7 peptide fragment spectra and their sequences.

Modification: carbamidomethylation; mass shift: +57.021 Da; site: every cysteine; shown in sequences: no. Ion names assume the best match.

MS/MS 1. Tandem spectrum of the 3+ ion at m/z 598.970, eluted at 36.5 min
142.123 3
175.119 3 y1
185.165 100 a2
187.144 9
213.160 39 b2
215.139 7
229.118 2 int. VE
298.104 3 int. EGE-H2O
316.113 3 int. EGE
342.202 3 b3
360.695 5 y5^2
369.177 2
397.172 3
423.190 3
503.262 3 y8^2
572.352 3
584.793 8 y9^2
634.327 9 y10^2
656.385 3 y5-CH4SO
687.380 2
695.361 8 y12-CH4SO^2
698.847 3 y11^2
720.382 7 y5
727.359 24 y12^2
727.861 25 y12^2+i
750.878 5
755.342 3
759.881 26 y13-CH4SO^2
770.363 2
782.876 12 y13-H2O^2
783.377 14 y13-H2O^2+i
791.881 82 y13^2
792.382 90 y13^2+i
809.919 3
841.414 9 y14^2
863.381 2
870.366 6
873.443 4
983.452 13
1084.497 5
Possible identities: {"LVEGEVYAVDERM[Oxidation]LR": 0.90}
Modifications: oxidation on M13; Elemental formula: C77H127N21O26S

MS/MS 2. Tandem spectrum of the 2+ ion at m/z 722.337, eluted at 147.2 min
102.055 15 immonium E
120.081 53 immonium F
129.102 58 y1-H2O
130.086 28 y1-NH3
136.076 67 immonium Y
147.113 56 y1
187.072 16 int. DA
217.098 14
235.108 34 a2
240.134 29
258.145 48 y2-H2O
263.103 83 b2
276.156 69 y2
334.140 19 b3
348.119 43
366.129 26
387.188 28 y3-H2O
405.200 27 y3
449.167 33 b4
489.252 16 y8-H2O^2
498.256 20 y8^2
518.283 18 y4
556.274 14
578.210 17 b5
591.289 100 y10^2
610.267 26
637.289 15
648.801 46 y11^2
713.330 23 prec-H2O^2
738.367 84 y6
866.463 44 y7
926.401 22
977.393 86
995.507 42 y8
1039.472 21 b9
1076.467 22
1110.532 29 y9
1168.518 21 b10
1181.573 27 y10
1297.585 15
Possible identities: {"FDADEKGYIEEK": 0.99}
Modifications: none; Elemental formula: C64H94N14O24

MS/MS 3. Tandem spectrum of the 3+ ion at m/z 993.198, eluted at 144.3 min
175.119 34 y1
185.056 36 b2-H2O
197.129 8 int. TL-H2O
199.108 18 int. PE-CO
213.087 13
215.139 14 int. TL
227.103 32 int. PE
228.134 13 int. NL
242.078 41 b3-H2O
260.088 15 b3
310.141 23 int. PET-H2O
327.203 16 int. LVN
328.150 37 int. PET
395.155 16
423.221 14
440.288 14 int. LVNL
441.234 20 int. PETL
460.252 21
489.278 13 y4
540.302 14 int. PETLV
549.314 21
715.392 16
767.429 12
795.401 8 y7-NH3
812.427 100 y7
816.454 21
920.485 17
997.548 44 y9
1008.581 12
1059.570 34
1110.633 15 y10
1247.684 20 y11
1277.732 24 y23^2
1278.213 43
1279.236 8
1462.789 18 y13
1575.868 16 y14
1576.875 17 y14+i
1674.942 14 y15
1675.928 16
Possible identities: {"DSGYPETLVNLIVLSQHLGKPPEVTNR selected as M+1": 0.85, "DSGYPETLVN[Deamidated]LIVLSQHLGKPPEVTNR": 0.05}
Modifications: none; Elemental formula: C132H214N36O42

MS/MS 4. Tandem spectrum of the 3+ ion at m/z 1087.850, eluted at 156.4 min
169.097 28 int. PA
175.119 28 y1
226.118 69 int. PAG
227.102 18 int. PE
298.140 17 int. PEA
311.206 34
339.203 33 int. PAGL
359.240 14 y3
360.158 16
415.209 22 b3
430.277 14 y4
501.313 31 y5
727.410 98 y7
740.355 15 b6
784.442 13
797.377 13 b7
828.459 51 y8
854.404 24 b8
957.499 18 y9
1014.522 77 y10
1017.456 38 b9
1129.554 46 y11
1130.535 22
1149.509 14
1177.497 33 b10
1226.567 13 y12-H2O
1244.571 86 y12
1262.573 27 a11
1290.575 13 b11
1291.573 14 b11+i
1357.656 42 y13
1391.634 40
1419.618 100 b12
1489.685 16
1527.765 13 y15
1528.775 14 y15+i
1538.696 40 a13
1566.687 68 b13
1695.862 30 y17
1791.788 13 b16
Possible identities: {"[Gln->pyro-Glu]-QFRPPMGGYCIEFPAGLIDDGETPEAAALR": 0.99}
Modifications: cyclisation to pyroglutamate on the N-terminus; Elemental formula: C145H217N37O45S2

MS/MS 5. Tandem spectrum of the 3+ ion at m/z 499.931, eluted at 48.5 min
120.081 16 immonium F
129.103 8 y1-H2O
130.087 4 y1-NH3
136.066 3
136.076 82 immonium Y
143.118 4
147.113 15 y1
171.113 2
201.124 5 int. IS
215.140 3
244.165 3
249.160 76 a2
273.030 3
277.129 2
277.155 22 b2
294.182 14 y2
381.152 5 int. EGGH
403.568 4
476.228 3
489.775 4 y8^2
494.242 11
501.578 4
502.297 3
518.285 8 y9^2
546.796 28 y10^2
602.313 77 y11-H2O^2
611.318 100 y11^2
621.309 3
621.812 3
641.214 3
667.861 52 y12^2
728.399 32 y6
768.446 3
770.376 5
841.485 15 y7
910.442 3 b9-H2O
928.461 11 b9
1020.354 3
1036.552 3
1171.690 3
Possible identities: {"YLEGGHISAYLFK": 0.99}
Modifications: none; Elemental formula: C72H104N16O19

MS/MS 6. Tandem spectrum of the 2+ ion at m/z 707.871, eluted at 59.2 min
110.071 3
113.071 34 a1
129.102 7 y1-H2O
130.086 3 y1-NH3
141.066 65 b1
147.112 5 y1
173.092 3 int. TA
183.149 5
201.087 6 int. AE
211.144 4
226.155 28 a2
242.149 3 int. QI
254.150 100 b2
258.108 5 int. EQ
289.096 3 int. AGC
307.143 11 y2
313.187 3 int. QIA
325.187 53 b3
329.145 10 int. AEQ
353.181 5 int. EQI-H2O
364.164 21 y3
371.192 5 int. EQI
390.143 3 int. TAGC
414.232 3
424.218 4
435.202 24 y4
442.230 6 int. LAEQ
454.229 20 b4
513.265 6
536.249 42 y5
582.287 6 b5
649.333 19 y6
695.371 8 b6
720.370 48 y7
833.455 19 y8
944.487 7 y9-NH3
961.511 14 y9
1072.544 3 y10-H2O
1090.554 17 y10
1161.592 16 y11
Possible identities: {"[Carbamyl]-PLAEQIAITAGCK": 0.99}
Modifications: carbamylation on the N-terminus; Elemental formula: C60H103N17O20S

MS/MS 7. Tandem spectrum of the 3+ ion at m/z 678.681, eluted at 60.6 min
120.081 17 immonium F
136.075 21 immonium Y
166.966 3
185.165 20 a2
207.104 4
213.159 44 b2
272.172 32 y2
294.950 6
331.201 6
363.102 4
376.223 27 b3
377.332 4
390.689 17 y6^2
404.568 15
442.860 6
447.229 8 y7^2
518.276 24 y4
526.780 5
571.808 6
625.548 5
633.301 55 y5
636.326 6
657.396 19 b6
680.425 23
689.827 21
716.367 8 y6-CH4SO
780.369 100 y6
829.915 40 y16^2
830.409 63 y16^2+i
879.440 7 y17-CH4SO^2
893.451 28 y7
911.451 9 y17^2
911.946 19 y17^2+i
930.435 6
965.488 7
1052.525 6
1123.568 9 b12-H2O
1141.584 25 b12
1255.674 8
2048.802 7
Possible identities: {"VLYPALGPDGSALFDM[Oxidation]VPR": 0.90}
Modifications: oxidation on M16; Elemental formula: C93H144N22O27S

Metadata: Sampled organism(s): Homo sapiens. The peptides come from proteins digested with trypsin. Method used for fragmentation: HCD.